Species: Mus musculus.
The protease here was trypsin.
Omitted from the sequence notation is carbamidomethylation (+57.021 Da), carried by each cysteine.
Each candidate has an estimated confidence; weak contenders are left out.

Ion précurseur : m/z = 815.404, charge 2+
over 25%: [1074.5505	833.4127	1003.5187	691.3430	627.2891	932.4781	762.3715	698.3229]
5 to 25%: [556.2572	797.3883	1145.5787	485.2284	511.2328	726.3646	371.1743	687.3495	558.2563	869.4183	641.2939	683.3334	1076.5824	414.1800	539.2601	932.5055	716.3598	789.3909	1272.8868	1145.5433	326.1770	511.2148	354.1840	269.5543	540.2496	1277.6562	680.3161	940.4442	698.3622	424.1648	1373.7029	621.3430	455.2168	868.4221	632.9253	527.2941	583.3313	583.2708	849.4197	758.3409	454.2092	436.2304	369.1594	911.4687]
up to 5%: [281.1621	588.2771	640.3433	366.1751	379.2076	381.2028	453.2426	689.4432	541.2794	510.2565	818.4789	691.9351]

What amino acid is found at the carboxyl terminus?
Lysine, symbol K.

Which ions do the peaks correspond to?
ion	m/z
y_3	379.2076
y_4	436.2304
y_7	691.3430
y_8	762.3715
y_9	833.4127
y_10	932.4781
y_11	1003.5187
y_12	1074.5505
y_13	1145.5787
y_15	1373.7029
y_15^2+	687.3495
b_5	354.1840
b_7	556.2572
b_8	627.2891
b_9	698.3229
b_10	797.3883
b_11	868.4221
b_9-H2O	680.3161
int PMAA	371.1743
int PMAAAV	541.2794

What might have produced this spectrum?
{"AAGGPMAAAVAAPSAGMTK": "high"}